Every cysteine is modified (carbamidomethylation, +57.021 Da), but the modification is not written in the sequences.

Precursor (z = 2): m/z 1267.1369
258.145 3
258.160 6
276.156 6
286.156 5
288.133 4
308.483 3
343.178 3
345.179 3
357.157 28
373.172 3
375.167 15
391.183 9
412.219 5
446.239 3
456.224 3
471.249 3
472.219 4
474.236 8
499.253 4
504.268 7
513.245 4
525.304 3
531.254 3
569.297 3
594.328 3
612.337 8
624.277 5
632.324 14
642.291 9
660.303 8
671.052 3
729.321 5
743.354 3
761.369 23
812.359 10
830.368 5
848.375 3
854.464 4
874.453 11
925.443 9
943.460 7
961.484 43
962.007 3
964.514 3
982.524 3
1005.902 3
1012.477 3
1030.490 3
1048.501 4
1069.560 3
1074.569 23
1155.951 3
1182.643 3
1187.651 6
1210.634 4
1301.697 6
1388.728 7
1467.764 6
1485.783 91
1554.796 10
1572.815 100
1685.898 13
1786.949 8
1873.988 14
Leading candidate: STWVGESTISPSNILSLEQLDEK [99%]
Modified residues: none
Chemical formula: C110H177N27O41
Precursor mass error: -0.1 ppm
Share of listed intensity explained: 72%
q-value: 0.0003
Species: Saccharomyces cerevisiae
Observed mass: 2532.259 Da
Identified fragments:
258.145 3 y2-H2O
258.160 6 internal-WV-CO
276.156 6 y2
286.156 5 internal-WV
288.133 4 internal-TW
308.483 3 ?
343.178 3 internal-WVG
345.179 3 ?
357.157 28 b3-H2O
373.172 3 y3-H2O
375.167 15 b3
391.183 9 y3
412.219 5 internal-PSNI
446.239 3 a4
456.224 3 b4-H2O
471.249 3 ?
472.219 4 internal-WVGE
474.236 8 b4
499.253 4 ?
504.268 7 y4
513.245 4 b5-H2O
525.304 3 internal-PSNIL
531.254 3 b5
569.297 3 ?
594.328 3 ?
612.337 8 internal-PSNILS
624.277 5 ?
632.324 14 y5
642.291 9 b6-H2O
660.303 8 b6
671.052 3 ?
729.321 5 b7-H2O
743.354 3 y6-H2O
761.369 23 y6
812.359 10 ?
830.368 5 b8-H2O
848.375 3 b8
854.464 4 ?
874.453 11 y7
925.443 9 ?
943.460 7 b9-H2O
961.484 43 y8
962.007 3 ?
964.514 3 ?
982.524 3 ?
1005.902 3 ?
1012.477 3 ?
1030.490 3 b10-H2O
1048.501 4 b10
1069.560 3 ?
1074.569 23 y9
1155.951 3 ?
1182.643 3 ?
1187.651 6 y10
1210.634 4 ?
1301.697 6 y11
1388.728 7 y12
1467.764 6 y13-H2O
1485.783 91 y13
1554.796 10 b15-H2O
1572.815 100 ?
1685.898 13 y15
1786.949 8 y16
1873.988 14 y17

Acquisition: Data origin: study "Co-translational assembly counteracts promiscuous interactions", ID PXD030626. Taxonomy: Saccharomyces cerevisiae. Recorded for this sample: material: affinity pull-down eluate. Digestion was done with trypsin. MS/MS acquired on Orbitrap Fusion Lumos. Fragment m/z values are singly charged equivalents where a charge could be assigned, and as recorded otherwise.